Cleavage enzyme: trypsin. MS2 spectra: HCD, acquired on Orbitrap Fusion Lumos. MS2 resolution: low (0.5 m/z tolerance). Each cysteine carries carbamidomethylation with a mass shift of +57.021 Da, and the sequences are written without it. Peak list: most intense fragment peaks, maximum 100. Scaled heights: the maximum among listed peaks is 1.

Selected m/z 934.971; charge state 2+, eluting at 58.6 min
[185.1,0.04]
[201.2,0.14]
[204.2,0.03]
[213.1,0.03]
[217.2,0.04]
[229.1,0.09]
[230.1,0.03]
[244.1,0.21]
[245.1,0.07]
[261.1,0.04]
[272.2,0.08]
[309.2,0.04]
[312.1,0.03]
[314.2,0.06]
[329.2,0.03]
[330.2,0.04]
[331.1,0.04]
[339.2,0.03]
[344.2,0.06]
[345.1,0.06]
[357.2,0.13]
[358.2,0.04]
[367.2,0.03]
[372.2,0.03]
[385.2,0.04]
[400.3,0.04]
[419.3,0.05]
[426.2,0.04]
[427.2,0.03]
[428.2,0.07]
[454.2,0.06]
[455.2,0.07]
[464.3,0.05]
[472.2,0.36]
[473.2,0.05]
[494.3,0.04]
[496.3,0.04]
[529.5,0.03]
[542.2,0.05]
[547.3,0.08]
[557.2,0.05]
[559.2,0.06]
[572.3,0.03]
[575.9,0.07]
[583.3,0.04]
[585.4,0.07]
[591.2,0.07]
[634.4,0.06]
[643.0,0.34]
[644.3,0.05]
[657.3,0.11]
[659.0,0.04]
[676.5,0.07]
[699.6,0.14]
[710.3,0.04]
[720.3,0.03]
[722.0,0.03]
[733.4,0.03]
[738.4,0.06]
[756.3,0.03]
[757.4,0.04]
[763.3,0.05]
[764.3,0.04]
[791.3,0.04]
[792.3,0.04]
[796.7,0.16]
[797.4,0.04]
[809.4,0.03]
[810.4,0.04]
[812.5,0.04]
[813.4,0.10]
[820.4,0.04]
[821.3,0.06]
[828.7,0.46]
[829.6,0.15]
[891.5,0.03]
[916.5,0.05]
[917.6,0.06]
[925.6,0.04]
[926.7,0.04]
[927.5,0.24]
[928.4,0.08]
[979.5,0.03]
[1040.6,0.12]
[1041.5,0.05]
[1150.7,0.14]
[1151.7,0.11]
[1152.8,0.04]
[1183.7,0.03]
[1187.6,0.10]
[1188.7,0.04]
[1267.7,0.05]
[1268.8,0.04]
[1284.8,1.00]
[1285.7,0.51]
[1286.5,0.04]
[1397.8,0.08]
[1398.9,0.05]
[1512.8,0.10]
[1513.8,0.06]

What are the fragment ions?
272.2 y2 +PR | 419.3 y3 +F | 547.3 y4 +Q | 676.5 y5 +E | 813.4 y6 +H | 927.5 y7 +N | 464.3 y7^2 | 1040.6 y8 +I | 1187.6 y9 +F | 1284.8 y10 +P | 643.0 y10^2 | 1397.8 y11 +L | 699.6 y11^2 | 1512.8 y12 +D | 229.1 b2 +DL | 357.2 b3 +Q | 472.2 b4 +D | 585.4 b5 +L | 1267.7 y10-NH3 | 339.2 b3-H2O | 454.2 b4-H2O | 455.2 b4-NH3 | 201.2 a2 | 329.2 a3 | 557.2 a5 | 358.2 b3 13C | 473.2 b4 13C | 928.4 y7 13C | 1041.5 y8 13C | 1188.7 y9 13C | 1268.8 y10-NH3 13C | 1285.7 y10 13C | 1398.9 y11 13C | 1513.8 y12 13C

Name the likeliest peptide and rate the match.
DLQDLPFINHEQFPR [99%]

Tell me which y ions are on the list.
y2, y3, y4, y5, y6, y7, y8, y9, y10, y11 and y12.

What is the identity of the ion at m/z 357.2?
The peak at m/z 357.2 is b3: the first 3 residues (DLQ), charge 1+.

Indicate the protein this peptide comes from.
LysM domain-containing protein (Tb05.45E22.300, Q57Z45), residues 796 to 810.

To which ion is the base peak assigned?
The ion y10 gives the peak at m/z 1284.8; it corresponds to the last 10 residues (PFINHEQFPR), charge 1+.